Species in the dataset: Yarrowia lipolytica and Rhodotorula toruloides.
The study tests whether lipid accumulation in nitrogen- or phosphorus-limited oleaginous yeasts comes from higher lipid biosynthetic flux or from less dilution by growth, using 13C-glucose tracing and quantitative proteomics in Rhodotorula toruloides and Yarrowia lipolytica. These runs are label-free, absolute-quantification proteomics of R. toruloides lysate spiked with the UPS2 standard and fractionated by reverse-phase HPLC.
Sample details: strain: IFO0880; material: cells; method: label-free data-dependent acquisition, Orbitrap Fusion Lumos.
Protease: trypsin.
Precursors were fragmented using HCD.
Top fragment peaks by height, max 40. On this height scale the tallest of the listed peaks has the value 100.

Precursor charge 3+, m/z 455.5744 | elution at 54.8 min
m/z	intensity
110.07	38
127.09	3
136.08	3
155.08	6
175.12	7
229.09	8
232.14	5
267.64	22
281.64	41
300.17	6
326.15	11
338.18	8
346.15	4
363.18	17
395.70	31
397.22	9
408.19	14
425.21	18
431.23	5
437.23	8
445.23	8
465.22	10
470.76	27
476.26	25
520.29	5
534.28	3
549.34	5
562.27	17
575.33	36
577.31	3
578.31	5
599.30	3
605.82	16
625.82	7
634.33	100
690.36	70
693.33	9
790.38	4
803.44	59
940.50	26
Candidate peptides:
  PGGNVHLDVLMGR - very strong, 99%
Modifications: none
Theoretical neutral mass: 1363.7031 Da
Matched intensity: 89%
Bond coverage: 12 of 12
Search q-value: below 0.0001
Precursor neutral mass: 1363.701 Da
Stretches of unproven order: none
Assigned peaks: 110.07 [H immonium], 127.09 [a2], 155.08 [b2], 175.12 [y1], 229.09 [GGN internal], 232.14 [y2], 281.64 [b6^2], 326.15 [b4], 338.18 [b7^2], 346.15 [y3-NH3], 363.18 [y3], 395.70 [b8^2], 397.22 [a5], 408.19 [b5-NH3], 425.21 [b5], 445.23 [b9^2], 470.76 [y8^2], 476.26 [y4], 520.29 [y9^2], 534.28 [a6], 562.27 [b6], 575.33 [y5], 577.31 [y10^2], 605.82 [y11^2], 625.82 [y12-NH3^2], 634.33 [y12^2], 690.36 [y6], 790.38 [b8], 803.44 [y7], 940.50 [y8]